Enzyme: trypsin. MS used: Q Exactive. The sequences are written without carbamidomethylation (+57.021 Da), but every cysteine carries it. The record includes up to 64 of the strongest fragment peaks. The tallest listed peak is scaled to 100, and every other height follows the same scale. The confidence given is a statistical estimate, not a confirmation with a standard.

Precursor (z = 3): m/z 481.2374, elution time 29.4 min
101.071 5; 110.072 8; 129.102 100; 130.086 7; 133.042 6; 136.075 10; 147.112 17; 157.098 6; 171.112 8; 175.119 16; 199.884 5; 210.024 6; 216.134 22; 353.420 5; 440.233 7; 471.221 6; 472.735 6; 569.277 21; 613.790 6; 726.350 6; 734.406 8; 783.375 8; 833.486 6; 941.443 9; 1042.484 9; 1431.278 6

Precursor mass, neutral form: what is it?
With 1.00728 as the proton mass, (m/z − 1.00728) × 3 = 1440.690 Da.

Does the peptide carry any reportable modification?
None.

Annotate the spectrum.
immonium Q at 101.071, immonium H at 110.072, y1 at 175.119, b2 at 216.134, y3 at 440.233, y8++ at 471.221, y4 at 569.277, y11++ at 613.790, y6 at 783.375, y8 at 941.443, y9 at 1042.484

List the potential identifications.
SKSPTSADVEQHR [99%]

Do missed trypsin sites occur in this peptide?
1; cleavage was missed after K2.